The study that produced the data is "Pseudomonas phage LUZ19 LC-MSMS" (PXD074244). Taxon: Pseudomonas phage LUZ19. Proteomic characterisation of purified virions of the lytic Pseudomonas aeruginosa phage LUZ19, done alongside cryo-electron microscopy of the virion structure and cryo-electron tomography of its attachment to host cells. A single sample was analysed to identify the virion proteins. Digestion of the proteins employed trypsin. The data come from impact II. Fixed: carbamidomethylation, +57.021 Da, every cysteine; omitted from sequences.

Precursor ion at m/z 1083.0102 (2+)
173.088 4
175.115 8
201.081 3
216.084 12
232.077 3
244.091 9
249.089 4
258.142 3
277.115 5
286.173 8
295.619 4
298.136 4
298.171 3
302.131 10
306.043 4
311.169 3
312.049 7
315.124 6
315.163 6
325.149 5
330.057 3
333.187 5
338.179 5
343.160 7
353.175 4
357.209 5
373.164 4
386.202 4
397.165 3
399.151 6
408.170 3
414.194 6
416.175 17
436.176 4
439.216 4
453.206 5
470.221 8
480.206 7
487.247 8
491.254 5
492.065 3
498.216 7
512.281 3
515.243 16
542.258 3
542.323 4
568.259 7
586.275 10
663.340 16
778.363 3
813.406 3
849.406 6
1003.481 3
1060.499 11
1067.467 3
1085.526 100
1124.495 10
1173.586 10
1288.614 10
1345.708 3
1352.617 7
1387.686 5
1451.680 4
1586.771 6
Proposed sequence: TAENVAQVDLGAM[Oxidation]ADATGTGTR (99%)
Modified residues: oxidation on M13
Mass error: -0.4 ppm
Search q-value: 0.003
Protein match: Uncharacterized protein gp29 (gp29, A9J7B2)
Position in protein: 52-73
Cleavage: one end was not made by the enzyme
Stretches of unproven order: T1-A2, D9-L10, A12-M13, A16-T17, G18-T19, G20-T21
Peak annotations: 173.09 [b2], 175.12 [y1], 302.13 [b3], 325.15 [int ENV-H2O], 333.19 [y3], 343.16 [int ENV], 399.15 [b4-NH3], 414.19 [int AENV], 416.18 [b4], 487.25 [a5], 491.25 [y5], 498.22 [b5-NH3], 515.24 [b5], 586.28 [b6], 663.34 [y7], 778.36 [y8], 813.41 [b8], 849.41 [y9], 1003.48 [y11-CH4SO], 1060.50 [y12-CH4SO], 1067.47 [y11], 1124.50 [y12], 1173.59 [y13-CH4SO], 1288.61 [y14-CH4SO], 1352.62 [y14], 1451.68 [y15], 1586.77 [y17-CH4SO]